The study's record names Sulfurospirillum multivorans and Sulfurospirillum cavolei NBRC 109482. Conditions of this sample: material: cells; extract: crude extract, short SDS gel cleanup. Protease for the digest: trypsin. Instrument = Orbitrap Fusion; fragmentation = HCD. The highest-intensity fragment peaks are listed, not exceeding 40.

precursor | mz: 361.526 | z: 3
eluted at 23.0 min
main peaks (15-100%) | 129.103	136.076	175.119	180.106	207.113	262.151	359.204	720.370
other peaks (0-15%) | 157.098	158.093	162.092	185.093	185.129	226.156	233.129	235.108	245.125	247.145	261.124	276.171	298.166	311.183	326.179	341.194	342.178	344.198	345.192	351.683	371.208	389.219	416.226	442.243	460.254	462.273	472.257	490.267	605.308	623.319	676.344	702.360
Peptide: SFKPYTPSR
Probability correct: 0.99
Runners-up: none in contention
Molecular formula: C50H75N13O14; Monoisotopic mass: 1081.5556 Da; Cleavages seen: 7 of 8; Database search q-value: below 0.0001; From protein: Large ribosomal subunit protein uL2 (rplB, A0AA86AND8); Location: 5-13; Measured neutral mass: 1081.556 Da; Order not shown by the fragments: S1-F2
Fragment matches: 136.08 imm Y | 157.10 PS-CO internal | 158.09 y1-NH3 | 175.12 y1 | 180.11 y3++ | 185.09 PS internal | 207.11 a2 | 226.16 KP internal | 233.13 PY-CO internal | 235.11 b2 | 245.13 y2-NH3 | 261.12 PY internal | 262.15 y2 | 276.17 FK internal | 341.19 y3-H2O | 342.18 y3-NH3 | 345.19 b3-H2O | 351.68 y6-H2O++ | 359.20 y3 | 389.22 KPY internal | 416.23 y7-NH3++ | 442.24 b4-H2O | 460.25 b4 | 490.27 KPYT internal | 605.31 b5-H2O | 623.32 b5 | 702.36 y6-H2O | 720.37 y6